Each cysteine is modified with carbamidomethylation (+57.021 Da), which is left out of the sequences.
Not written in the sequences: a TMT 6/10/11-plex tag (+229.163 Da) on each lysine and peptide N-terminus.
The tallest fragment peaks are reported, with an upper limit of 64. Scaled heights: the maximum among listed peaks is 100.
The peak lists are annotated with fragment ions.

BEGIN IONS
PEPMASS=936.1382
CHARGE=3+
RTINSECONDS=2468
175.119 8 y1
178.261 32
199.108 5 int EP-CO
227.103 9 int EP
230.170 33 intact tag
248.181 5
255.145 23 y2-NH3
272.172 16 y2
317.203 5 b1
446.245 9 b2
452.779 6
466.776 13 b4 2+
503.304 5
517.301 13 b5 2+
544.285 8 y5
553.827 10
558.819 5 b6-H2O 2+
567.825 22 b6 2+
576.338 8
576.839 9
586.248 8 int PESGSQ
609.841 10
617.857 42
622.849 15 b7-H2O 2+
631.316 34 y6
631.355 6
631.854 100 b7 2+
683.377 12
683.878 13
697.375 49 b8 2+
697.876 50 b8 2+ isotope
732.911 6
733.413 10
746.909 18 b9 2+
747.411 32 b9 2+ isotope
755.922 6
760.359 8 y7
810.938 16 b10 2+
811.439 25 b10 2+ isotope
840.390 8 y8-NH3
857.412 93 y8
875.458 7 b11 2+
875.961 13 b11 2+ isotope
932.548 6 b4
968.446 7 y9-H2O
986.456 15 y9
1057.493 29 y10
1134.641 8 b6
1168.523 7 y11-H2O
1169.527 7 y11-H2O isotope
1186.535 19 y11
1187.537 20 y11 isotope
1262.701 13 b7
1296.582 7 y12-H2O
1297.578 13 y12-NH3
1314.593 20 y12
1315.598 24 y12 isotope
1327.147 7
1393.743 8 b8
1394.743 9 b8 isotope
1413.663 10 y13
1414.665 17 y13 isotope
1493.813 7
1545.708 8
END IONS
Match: SEKETTQMVQEAEPESGSQPR
Confidence in the match: very strong
PTMs: only the fixed ones | Formula: C110[13C]8H194N30[15N]2O44S | Monoisotopic mass: 2805.3856 Da | Mass error: +2.5 ppm | Share of listed intensity explained: 81% | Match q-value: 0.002 | Neutral mass: 2805.393 Da

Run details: organism=Cricetulus griseus. Conditions of this sample: tmt channels: CHO-K1-IgG cells, CHL-YN-IgG cells, lung tissue (triplicates); fraction: 24. The digestion used trypsin. Mass spectrometer Orbitrap Fusion Lumos, fragmentation HCD.